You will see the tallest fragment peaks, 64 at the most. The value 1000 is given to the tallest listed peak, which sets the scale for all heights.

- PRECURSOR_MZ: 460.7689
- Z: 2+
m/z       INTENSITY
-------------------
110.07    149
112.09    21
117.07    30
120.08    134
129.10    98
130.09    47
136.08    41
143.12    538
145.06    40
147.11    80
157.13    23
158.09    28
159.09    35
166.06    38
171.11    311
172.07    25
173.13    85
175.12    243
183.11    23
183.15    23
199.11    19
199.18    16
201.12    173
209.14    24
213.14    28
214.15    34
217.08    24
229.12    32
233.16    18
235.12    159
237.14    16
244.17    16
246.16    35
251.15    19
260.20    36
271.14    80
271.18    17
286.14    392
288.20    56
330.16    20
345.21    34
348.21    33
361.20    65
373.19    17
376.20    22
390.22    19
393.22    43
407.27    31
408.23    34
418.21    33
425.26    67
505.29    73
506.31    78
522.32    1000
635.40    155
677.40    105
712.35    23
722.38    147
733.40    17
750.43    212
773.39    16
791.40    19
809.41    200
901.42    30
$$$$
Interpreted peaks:
m/z 175.12: y(1)
m/z 288.20: y(2)
m/z 425.26: y(3)
m/z 522.32: y(4)
m/z 635.40: y(5)
m/z 750.43: y(6)
m/z 171.11: b(2)
m/z 286.14: b(3)
m/z 158.09: y(1)-NH3
m/z 271.18: y(2)-NH3
m/z 408.23: y(3)-NH3
m/z 505.29: y(4)-NH3
m/z 733.40: y(6)-NH3
m/z 143.12: a(2)
m/z 235.12: int(PH)
m/z 251.15: int(HI)
m/z 348.21: int(IPH)
m/z 110.07: immonium H
m/z 112.09: immonium R-NH3
Interpretation: GLDIPHIR (confidence 0.99)
Modified residues: none | Monoisotopic mass: 919.5240 Da | Error: -0.8 ppm | Backbone bonds with an ion: 6 of 7 | Observed mass: 919.523 Da | Residues whose order the peaks leave open: G1-L2

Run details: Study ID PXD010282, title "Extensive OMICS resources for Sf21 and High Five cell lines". Organisms in this study: Spodoptera frugiperda and Trichoplusia ni. The sample: strain: Sf21; material: cells; extract: tryptic peptides, high pH reversed-phase prefractionated; method: MaxQuant Andromeda peak list, HCD FTMS. The proteins underwent trypsin digestion. The peak lists were processed by MaxQuant, which moves fragments of known charge to their 1+ m/z.